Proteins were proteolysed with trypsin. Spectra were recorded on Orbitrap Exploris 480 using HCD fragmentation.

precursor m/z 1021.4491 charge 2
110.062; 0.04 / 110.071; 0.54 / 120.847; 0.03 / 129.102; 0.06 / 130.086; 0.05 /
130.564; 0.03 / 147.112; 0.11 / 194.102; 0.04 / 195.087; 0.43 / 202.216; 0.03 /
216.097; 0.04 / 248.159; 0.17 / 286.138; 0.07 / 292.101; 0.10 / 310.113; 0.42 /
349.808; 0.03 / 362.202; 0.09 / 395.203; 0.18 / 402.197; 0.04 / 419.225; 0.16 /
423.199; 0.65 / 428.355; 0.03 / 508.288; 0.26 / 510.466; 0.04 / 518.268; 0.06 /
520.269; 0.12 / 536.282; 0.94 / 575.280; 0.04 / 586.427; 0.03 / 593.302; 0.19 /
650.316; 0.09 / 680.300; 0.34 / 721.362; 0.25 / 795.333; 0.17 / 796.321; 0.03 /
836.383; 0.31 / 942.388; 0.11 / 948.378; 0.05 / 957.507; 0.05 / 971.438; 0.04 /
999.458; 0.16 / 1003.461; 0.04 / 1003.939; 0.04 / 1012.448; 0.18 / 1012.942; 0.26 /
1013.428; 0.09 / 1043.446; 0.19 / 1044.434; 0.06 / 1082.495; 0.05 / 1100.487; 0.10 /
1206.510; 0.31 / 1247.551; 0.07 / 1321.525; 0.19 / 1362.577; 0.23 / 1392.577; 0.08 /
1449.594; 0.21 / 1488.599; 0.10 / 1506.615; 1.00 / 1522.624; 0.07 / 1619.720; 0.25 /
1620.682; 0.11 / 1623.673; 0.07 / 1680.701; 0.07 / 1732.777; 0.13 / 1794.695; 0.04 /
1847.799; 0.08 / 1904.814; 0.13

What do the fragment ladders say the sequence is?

In neutral form, the 2+ precursor at m/z 1021.4491 has a mass of 2040.884 Da.

y series, C-terminal residue first, counted from water plus a proton (19.018):
y1 147.112: +128.094 = K
y2 248.159: +101.047 = T
y3 362.202: +114.043 = N
y4 419.225: +57.023 = G
y5 520.269: +101.044 = T
y6 680.300: +160.031 = C(+57.02)
y7 795.333: +115.033 = D
y8 942.388: +147.055 = F
y9 1043.446: +101.058 = T
y10 1206.510: +163.064 = Y
y11 1321.525: +115.015 = D
y12 1392.577: +71.052 = A
y13 1449.594: +57.017 = G
y14 1506.615: +57.021 = G
y16 1732.777: +226.162 = perhaps L/I + L/I
y17 1847.799: +115.022 = D
y18 1904.814: +57.015 = G
What remains between the final y ion and the whole peptide (MH+)? 137.08 = H

Starting from a proton (1.007), the b series reads from the N-terminus:
b2 195.087: +194.080 = perhaps G + H (order unknown)
b3 310.113: +115.026 = D
b4 423.199: +113.086 = L/I
b5 536.282: +113.083 = L/I
b6 593.302: +57.020 = G
b7 650.316: +57.014 = G
b8 721.362: +71.046 = A
b9 836.383: +115.021 = D
b10 999.458: +163.075 = Y
b11 1100.487: +101.029 = T
b12 1247.551: +147.064 = F
b13 1362.577: +115.026 = D
b14 1522.624: +160.047 = C(+57.02)
b15 1623.673: +101.049 = T
b16 1680.701: +57.028 = G
Gap between the last b ion and the whole peptide (MH+, less water): 343.18 = a stretch of undetermined residues

HGDLIGGADYTFDC[Carbamidomethyl]TGNTK is the matched peptide, and its calculated mass is 2040.885 Da. These steps cannot tell L from I.

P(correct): 0.99
Identified fragments: 110.071 is H immonium, 129.102 is y1-H2O, 130.086 is y1-NH3, 147.112 is y1, 195.087 is b2, 216.097 is internal NT, 248.159 is y2, 286.138 is internal GDL, 292.101 is b3-H2O, 310.113 is b3, 362.202 is y3, 395.203 is a4, 402.197 is y4-NH3, 419.225 is y4, 423.199 is b4, 508.288 is a5, 518.268 is b5-H2O, 520.269 is y5, 536.282 is b5, 593.302 is b6, 650.316 is b7, 680.300 is y6, 721.362 is b8, 795.333 is y7, 836.383 is b9, 942.388 is y8, 948.378 is b18++, 999.458 is b10, 1012.448 is prec-H2O++, 1012.942 is prec-NH3++, 1043.446 is y9, 1082.495 is b11-H2O, 1100.487 is b11, 1206.510 is y10, 1247.551 is b12, 1321.525 is y11, 1362.577 is b13, 1392.577 is y12, 1449.594 is y13, 1488.599 is y14-H2O, 1506.615 is y14, 1522.624 is b14, 1619.720 is y15, 1623.673 is b15, 1680.701 is b16, 1732.777 is y16, 1847.799 is y17, 1904.814 is y18